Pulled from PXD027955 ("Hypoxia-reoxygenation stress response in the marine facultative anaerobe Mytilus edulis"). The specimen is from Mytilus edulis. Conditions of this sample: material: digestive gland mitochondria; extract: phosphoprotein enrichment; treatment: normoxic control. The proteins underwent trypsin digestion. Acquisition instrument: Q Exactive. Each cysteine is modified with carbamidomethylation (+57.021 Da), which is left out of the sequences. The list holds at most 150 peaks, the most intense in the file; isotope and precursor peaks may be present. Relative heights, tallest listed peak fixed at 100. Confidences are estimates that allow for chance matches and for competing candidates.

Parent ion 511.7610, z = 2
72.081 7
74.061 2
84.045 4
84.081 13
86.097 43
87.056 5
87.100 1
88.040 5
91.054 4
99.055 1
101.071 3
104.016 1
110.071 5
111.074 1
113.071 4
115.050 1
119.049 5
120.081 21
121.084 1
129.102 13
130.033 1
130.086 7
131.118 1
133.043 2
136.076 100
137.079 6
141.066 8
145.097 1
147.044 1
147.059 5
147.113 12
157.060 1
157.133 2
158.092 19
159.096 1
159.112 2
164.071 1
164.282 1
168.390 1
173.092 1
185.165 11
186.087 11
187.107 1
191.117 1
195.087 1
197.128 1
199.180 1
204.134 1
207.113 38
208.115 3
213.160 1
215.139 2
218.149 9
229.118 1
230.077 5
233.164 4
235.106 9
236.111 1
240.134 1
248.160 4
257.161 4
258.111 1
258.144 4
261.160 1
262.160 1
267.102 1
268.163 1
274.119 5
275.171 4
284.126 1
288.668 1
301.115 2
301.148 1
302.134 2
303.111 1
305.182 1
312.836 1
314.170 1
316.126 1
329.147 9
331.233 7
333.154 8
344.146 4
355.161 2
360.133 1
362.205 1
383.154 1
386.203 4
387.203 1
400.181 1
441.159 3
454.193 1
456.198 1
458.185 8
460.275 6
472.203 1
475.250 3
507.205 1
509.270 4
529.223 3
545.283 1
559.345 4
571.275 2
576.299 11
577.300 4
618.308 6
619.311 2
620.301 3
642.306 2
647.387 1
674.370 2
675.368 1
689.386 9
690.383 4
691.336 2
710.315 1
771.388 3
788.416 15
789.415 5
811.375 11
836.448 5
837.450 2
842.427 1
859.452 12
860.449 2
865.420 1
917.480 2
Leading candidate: YANDVEIAK, near certain, 99%
Mods: none
Calculated mass: 1021.5080 Da
Cleavages seen: 8 of 8
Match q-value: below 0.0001
From protein: FLOT (MEDL_56872, A0A8S3UFP1)
Protein's organism: Mytilus edulis
Labelled peaks: 72.081 imm. V | 84.045 imm. E-18 | 84.081 imm. K-17 | 86.097 imm. L/I | 87.056 imm. N | 87.100 imm. L/I 13C | 88.040 imm. D | 129.102 y1-18 | 130.086 y1-17 | 136.076 imm. Y | 137.079 imm. Y 13C | 147.113 y1 | 158.092 internal AN-28 | 159.096 internal AN-28 13C | 186.087 internal AN | 207.113 a2 | 208.115 a2 13C | 218.149 y2 | 229.118 internal VE | 230.077 internal ND | 235.106 b2 | 236.111 b2 13C | 301.115 internal AND | 314.170 internal EIA | 329.147 internal NDV | 331.233 y3 | 344.146 internal DVE | 400.181 internal ANDV | 458.185 internal NDVE | 460.275 y4 | 559.345 y5 | 674.370 y6 | 675.368 y6 13C | 771.388 y7-17 | 788.416 y7 | 789.415 y7 13C | 842.427 y8-17 | 859.452 y8 | 860.449 y8 13C